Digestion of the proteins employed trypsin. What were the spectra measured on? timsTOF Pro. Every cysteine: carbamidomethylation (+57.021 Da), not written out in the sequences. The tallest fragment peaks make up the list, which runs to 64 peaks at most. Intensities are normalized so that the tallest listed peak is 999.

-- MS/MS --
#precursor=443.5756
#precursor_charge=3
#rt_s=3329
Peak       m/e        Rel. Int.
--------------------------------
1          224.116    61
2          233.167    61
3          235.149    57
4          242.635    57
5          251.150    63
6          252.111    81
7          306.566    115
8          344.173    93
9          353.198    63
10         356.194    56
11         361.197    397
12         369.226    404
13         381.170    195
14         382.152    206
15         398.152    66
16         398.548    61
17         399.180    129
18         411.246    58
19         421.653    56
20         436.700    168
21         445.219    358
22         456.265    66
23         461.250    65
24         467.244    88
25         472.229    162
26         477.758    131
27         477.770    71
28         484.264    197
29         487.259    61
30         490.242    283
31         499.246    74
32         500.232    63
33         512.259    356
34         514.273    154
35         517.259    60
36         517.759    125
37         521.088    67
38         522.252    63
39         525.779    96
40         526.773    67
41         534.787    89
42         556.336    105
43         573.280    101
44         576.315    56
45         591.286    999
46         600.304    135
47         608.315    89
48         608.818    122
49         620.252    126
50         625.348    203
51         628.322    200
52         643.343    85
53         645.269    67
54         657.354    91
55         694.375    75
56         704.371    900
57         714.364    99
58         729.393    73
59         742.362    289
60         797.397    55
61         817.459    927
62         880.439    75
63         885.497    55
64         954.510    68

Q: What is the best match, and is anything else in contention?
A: LFNHLITEWR (0.99)

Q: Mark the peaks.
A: 361.197 (y2) | 490.242 (y3) | 591.286 (y4) | 704.371 (y5) | 817.459 (y6) | 954.510 (y7) | 477.758 (y7++) | 534.787 (y8++) | 608.315 (y9++) | 512.259 (b4) | 625.348 (b5) | 344.173 (y2-NH3) | 472.229 (y3-H2O) | 573.280 (y4-H2O) | 525.779 (y8-H2O++) | 233.167 (a2) | 484.264 (a4) | 251.150 (HL internal) | 608.818 (y9++ 13C)

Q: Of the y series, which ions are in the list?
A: y2, y3, y4, y5, y6, y7, y8 and y9.

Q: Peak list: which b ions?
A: b4 and b5.